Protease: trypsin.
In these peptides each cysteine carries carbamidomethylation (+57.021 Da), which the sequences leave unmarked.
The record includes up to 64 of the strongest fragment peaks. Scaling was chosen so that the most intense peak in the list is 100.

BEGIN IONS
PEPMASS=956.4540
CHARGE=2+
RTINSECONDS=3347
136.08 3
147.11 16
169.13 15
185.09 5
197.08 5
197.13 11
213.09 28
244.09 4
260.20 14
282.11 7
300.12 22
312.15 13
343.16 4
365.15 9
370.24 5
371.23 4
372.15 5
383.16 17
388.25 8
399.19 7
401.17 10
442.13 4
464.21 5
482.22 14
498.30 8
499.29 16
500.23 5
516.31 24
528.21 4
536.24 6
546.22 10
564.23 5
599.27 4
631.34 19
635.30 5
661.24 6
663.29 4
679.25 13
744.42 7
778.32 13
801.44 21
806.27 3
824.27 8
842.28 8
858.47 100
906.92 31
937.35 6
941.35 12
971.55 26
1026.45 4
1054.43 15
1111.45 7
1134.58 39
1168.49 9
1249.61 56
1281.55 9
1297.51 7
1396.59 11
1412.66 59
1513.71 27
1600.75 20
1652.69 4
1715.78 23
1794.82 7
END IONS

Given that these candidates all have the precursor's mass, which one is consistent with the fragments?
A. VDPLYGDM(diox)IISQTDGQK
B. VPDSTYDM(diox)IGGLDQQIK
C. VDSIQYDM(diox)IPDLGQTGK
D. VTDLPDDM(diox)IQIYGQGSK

Choice B (VPDSTYDM(diox)IGGLDQQIK). b and y ions that find a matching peak: 4 for A, 29 for B, 2 for C and 2 for D.

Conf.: fairly high
Labelled peaks: 136.08 [imm. Y], 147.11 [y1], 169.13 [a2], 185.09 [PD-CO internal], 197.13 [b2], 213.09 [PD internal], 244.09 [DQ internal], 260.20 [y2], 282.11 [PDS-H2O internal], 300.12 [PDS internal], 312.15 [b3], 343.16 [GGLD internal], 370.24 [y3-H2O], 371.23 [y3-NH3], 372.15 [DQQ internal], 388.25 [y3], 399.19 [b4], 401.17 [PDST internal], 442.13 [YDM(diox) internal], 482.22 [b5-H2O], 498.30 [y4-H2O], 499.29 [y4-NH3], 500.23 [b5], 516.31 [y4], 564.23 [PDSTY internal], 631.34 [y5], 635.30 [a6], 663.29 [b6], 679.25 [PDSTYD internal], 744.42 [y6], 778.32 [b7], 801.44 [y7], 858.47 [y8], 906.92 [y16++], 941.35 [b8], 971.55 [y9], 1026.45 [a9], 1054.43 [b9], 1111.45 [b10], 1134.58 [y10], 1168.49 [b11], 1249.61 [y11], 1281.55 [b12], 1396.59 [b13], 1412.66 [y12], 1513.71 [y13], 1600.75 [y14], 1652.69 [b15], 1715.78 [y15], 1794.82 [y16-H2O]